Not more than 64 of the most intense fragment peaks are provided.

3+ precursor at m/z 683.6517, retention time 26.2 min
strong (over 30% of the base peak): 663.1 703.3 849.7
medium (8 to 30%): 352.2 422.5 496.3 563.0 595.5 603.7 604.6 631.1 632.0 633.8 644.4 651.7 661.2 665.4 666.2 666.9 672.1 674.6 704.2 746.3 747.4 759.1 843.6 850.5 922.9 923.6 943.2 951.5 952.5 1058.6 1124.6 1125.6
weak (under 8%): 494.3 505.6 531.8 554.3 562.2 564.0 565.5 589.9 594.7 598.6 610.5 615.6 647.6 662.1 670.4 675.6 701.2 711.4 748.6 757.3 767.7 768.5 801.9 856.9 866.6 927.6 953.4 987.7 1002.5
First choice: FGM(ox)YEPIHGSAPDIAGQDK [very strong]
Calculated monoisotopic mass: 2047.9309 Da; Precursor error: +1.1 ppm; Backbone bonds with an ion: 10 of 18; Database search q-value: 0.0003; Protein's organism: Eubacterium limosum; Order not shown by the fragments: Y4-E5, P6-I7, G9-A11, I14-A15, G16-K19
Annotation:
631.1 y6
746.3 y7
843.6 y8
1058.6 y11
598.6 y12^2
703.3 y14^2
849.7 y16^2
922.9 y17^2
951.5 y18^2
352.2 b3
496.3 b8^2
603.7 b11^2
801.9 b15^2

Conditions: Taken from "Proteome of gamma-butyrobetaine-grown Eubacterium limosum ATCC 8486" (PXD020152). The material is from Eubacterium limosum. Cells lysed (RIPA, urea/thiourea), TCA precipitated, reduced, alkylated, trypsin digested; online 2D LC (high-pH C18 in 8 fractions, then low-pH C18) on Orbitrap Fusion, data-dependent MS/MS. Experimental condition: strain: ATCC 8486; genome: CP019962.1; material: cells; treatment: gamma-butyrobetaine as growth substrate; dose: 50 mM; medium: defined anaerobic low salt medium. Proteins were cut into peptides with trypsin. Instrument | Orbitrap Fusion. The fragment scans are low resolution (about ±0.5 m/z).